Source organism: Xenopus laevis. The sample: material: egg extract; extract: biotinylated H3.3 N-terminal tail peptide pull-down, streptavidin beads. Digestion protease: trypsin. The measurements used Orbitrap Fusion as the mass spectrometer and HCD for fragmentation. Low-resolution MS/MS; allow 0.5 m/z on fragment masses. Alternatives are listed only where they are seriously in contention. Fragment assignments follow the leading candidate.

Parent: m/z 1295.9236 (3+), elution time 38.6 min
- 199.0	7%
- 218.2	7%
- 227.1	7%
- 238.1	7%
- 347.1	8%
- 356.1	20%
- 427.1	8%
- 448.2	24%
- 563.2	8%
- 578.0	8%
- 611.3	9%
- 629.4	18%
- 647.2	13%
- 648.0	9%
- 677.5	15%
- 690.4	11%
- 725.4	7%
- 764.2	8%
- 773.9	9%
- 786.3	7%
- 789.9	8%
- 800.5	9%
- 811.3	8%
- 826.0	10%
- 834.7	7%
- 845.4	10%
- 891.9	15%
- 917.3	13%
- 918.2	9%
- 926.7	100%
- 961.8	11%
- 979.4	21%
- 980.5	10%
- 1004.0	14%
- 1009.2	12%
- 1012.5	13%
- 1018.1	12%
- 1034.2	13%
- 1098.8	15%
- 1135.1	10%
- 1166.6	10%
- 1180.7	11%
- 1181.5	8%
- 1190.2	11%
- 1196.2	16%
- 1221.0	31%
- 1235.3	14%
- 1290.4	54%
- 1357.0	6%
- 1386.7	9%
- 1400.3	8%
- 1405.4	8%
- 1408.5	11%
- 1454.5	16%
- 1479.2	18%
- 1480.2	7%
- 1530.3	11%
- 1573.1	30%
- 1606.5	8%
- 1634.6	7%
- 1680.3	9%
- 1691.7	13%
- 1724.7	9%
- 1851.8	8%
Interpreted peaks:
926.7 → y18++
1221.0 → y24++
1573.1 → y31++
448.2 → y4
979.4 → y9
356.1 → b3
629.4 → b6
1454.5 → b29++
1098.8 → y22++
647.2 → y12++
1012.5 → y20++
1009.2 → b20-H2O++
1018.1 → b20++
961.8 → y19++
1180.7 → b35+++
1408.5 → y13
980.5 → y9 M+1
611.3 → b6-H2O
811.3 → b8-H2O
563.2 → y5
1851.8 → y18
347.1 → y3
218.2 → y2
834.7 → y16++
227.1 → b2
199.0 → a2
725.4 → b7-NH3
Likeliest peptide: PEETATLSTGTEKTEDTATAPSTSADKADGMDIDTEAK [probable]
Theoretical neutral mass: 3884.7481 Da; Error: +0.2 ppm; Bonds covered: 17 of 37